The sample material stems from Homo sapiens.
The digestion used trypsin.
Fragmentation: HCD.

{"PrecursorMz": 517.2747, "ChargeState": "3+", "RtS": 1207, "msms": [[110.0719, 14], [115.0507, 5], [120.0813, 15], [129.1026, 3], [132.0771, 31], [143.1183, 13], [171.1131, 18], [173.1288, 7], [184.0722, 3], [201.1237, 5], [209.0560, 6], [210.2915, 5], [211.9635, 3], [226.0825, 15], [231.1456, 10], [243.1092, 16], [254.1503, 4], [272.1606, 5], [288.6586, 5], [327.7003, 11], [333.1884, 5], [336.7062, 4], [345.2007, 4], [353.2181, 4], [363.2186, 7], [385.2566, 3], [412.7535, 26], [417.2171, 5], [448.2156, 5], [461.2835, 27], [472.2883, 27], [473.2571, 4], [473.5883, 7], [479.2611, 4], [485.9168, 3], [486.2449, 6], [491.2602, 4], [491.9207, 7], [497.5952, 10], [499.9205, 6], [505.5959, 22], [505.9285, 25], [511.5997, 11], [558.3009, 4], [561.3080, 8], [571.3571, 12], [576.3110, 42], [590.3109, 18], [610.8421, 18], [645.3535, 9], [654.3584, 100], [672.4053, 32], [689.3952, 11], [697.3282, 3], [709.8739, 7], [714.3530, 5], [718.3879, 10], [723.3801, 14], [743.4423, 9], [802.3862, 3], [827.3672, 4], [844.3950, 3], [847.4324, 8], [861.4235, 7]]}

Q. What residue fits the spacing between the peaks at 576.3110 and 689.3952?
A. Subtraction gives 113.0842, which matches the residue mass of leucine or isoleucine (L/I) (113.0841).

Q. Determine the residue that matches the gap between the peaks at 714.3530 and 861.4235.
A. The spacing comes out at 147.0705. That corresponds to phenylalanine (F), residue mass 147.0684.

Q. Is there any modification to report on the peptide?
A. No, none.

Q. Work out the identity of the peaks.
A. 461.2835 y4, 231.1456 y4^2, 576.3110 y5 +D, 288.6586 y5^2, 689.3952 y6 +L, 345.2007 y6^2, 561.3080 y9^2 +REF, 610.8421 y10^2 +V, 654.3584 y11^2 +S, 718.3879 y12^2 +Q, 479.2611 y12^3, 243.1092 b2 +NQ, 714.3530 b6, 861.4235 b7 +F, 129.1026 y1-H2O, 558.3009 y5-H2O, 645.3535 y11-H2O^2, 709.8739 y12-NH3^2, 226.0825 b2-NH3, 697.3282 b6-NH3, 844.3950 b7-NH3, 511.5997 precursor-NH3^3, 120.0813 immonium F

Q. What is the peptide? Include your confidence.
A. NQSVREFLDGTRK 0.99